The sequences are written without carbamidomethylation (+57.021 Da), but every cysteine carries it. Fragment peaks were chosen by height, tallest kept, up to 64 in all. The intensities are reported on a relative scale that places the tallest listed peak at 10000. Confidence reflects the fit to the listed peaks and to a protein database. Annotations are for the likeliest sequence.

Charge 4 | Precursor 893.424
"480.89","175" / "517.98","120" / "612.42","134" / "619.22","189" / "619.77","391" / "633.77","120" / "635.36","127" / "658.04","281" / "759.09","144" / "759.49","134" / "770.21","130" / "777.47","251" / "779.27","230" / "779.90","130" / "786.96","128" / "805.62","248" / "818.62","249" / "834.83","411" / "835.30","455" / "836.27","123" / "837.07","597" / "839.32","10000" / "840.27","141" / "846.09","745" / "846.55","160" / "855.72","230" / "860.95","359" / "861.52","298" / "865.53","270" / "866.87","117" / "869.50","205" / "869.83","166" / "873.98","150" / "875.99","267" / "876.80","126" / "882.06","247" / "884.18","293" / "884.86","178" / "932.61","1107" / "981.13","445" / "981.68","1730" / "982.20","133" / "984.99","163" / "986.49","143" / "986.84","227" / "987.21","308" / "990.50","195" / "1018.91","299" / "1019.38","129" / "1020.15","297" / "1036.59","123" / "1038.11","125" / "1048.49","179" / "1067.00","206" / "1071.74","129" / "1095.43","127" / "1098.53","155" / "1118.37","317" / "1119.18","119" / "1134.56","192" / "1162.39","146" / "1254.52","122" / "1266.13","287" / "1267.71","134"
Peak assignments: {"805.62": "y7", "986.84": "y20^2", "777.47": "b8"}
Top candidate: MSPGGSIFTSAPNQSHPPGSASDKGESGPGEPPHLR (0.90)
PTMs: none | Chemical formula: C151H232N46O53S | Calculated mass: 3569.6594 Da | Matched intensity: 3% | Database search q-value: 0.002 | Precursor neutral mass: 3569.667 Da | Order not fixed by the main ion series: M1-F8, T9-H16, P17-P29, G30-R36

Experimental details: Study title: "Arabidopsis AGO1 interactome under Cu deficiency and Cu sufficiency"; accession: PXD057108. Derived from Arabidopsis thaliana. Seedlings grown 12 days on Cu-sufficient or Cu-deficient plates; TST-AGO1 complexes purified on Strep-Tactin XT; short SDS-PAGE, in-gel trypsin digestion, C18 desalting; nanoLC C18 60 min gradient, Orbitrap Fusion positive DDA Top50 with CID ion-trap MS/MS. Recorded for this sample: strain: Col-0; material: seedlings; time: 12 days growth; extract: Strep-Tactin affinity purification of TST-AGO1 complexes. For digestion, trypsin was used. Mass spectrometer: Orbitrap Fusion. Fragmentation method: CID. Fragments were measured at unit resolution, so match them within 0.5 m/z.